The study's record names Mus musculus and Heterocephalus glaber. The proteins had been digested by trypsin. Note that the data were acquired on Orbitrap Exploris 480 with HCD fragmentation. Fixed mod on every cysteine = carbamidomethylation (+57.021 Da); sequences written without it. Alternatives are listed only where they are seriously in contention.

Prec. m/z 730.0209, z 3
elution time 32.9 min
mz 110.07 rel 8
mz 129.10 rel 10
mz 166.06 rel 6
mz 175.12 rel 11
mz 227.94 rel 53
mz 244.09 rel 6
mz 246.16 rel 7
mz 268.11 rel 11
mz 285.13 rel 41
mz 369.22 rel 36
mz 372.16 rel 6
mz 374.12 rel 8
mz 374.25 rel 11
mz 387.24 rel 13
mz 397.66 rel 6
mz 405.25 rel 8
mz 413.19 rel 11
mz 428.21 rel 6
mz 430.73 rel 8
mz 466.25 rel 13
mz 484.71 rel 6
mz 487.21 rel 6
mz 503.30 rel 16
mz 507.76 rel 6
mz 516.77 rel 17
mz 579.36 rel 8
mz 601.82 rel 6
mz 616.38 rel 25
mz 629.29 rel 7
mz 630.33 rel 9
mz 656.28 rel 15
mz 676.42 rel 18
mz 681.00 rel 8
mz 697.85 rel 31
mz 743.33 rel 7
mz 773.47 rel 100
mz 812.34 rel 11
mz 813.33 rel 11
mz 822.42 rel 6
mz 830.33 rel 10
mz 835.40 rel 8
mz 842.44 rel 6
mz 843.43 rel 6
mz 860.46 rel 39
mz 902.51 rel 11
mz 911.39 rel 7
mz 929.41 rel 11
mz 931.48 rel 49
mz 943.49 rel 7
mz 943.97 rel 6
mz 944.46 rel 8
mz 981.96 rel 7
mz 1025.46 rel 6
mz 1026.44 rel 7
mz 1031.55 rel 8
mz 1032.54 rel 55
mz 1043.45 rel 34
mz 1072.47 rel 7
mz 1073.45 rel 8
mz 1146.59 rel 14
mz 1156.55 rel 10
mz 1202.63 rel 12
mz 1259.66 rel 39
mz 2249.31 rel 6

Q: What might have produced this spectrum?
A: FHQDQSSVGGLTAEDIEKAR, 90%

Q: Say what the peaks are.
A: y9 at 1032.54; y8 at 931.48; b2 at 285.13; y7 at 860.46; y12 at 1259.66; b10 at 1043.45; y5 at 616.38; y9(2+) at 516.77; y4 at 503.30; b5 at 656.28; y8(2+) at 466.25; y11 at 1202.63; b7-H2O at 812.34; b8 at 929.41; y3 at 374.25; b3 at 413.19; y1 at 175.12; b7-NH3 at 813.33; b7 at 830.33; b11 at 1156.55; y12(2+) at 630.33; y18-NH3(2+)+i at 944.46; y7(2+) at 430.73; immonium H at 110.07; b8-H2O at 911.39; y2 at 246.16; b10-NH3 at 1026.44; b12(2+) at 629.29; y11(2+) at 601.82; internal-QD at 244.09; y7-H2O at 842.44; y9-H2O(2+) at 507.76; y18-NH3(2+) at 943.97; b10-H2O at 1025.46; y16-NH3(2+) at 822.42; b9-H2O(2+) at 484.71; y7-NH3 at 843.43; b6(2+) at 372.16; internal-EDIE at 487.21

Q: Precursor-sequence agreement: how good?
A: Calculation gives m/z 730.0258, hence an error of -6.7 ppm.

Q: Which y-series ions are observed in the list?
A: y1, y2, y3, y4, y5, y7, y8, y9, y11 and y12.